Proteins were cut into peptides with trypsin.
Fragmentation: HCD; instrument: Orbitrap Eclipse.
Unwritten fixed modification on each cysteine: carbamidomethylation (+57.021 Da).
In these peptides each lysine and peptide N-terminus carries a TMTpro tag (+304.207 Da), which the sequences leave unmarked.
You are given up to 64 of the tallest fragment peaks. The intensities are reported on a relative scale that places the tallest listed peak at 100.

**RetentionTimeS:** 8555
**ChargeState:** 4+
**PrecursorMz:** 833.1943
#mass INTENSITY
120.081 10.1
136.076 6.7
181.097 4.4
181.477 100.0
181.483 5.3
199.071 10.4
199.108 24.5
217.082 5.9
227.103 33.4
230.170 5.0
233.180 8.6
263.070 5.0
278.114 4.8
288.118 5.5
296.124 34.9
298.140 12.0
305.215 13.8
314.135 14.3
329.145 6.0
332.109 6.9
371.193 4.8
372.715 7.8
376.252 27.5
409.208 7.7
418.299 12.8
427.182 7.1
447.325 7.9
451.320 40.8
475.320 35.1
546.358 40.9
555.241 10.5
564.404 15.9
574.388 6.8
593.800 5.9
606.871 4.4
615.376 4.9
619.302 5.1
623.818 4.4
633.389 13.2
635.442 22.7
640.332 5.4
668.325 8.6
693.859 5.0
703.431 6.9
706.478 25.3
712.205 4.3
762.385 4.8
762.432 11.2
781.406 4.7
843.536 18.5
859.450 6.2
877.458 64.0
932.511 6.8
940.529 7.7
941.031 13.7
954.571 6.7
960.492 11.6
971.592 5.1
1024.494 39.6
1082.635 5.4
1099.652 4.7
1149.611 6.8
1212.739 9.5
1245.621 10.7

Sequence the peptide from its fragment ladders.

The precursor has m/z 833.1943 and charge 4+, which gives a neutral mass of 3328.748 Da.

y ions: C-terminus first, starting mass water plus a proton (19.018):
y1 451.320: +432.302 = K(+304.21)
y2 564.404: +113.084 = L/I
y3 635.442: +71.038 = A
y4 706.478: +71.036 = A
y5 843.536: +137.058 = H
y6 971.592: +128.056 = Q
y7 1099.652: +128.060 = Q
y8 1212.739: +113.087 = L/I
Step from the final y ion to the whole peptide (MH+): 2117.02 = an unresolved gap

The b series is read from the N-terminus and starts from a proton (1.007):
b1 376.252: +375.245 = A with the terminal +304.21
b2 475.320: +99.068 = V
b3 546.358: +71.038 = A
b4 633.389: +87.031 = S
b5 762.432: +129.043 = E
b6 877.458: +115.026 = D
b7 1024.494: +147.036 = M(+15.99)

Given the precursor mass, the b ion at 1024.494 and the y ion at 1212.739 break bonds that are 1093.53 apart: an unresolved gap

Reading, N- to C-terminus: AVASEDM(+15.99)[gap 1093.53]LQQHAALK (unresolved stretches are given as masses). Leu and Ile weigh the same, so both are written L.

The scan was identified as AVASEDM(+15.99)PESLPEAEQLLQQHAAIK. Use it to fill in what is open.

Gap 1093.53 -> PESLPEAEQL (1093.529)
Total: 3328.747 Da calculated, 3328.748 Da from the precursor.

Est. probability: 99%
Matched peaks:
* 199.071 = internal SE-H2O
* 199.108 = internal PE-CO
* 217.082 = internal SE
* 227.103 = internal PE
* 263.070 = internal DM(+15.99)
* 288.118 = internal ASE
* 296.124 = internal PES-H2O
* 298.140 = internal PEA
* 305.215 = intact tag
* 314.135 = internal PES
* 329.145 = internal AEQ
* 332.109 = internal SED
* 371.193 = internal EQL
* 376.252 = b1
* 427.182 = internal PEAE
* 447.325 = a2
* 451.320 = y1
* 475.320 = b2
* 546.358 = b3
* 555.241 = internal PEAEQ
* 564.404 = y2
* 606.871 = y8²⁺
* 615.376 = b4-H2O
* 633.389 = b4
* 635.442 = y3
* 668.325 = internal PEAEQL
* 706.478 = y4
* 762.432 = b5
* 843.536 = y5
* 859.450 = b6-H2O
* 877.458 = b6
* 940.529 = y14²⁺
* 941.031 = y14²⁺ M+1
* 954.571 = y6-NH3
* 960.492 = b7-CH4SO
* 971.592 = y6
* 1024.494 = b7
* 1082.635 = y7-NH3
* 1099.652 = y7
* 1212.739 = y8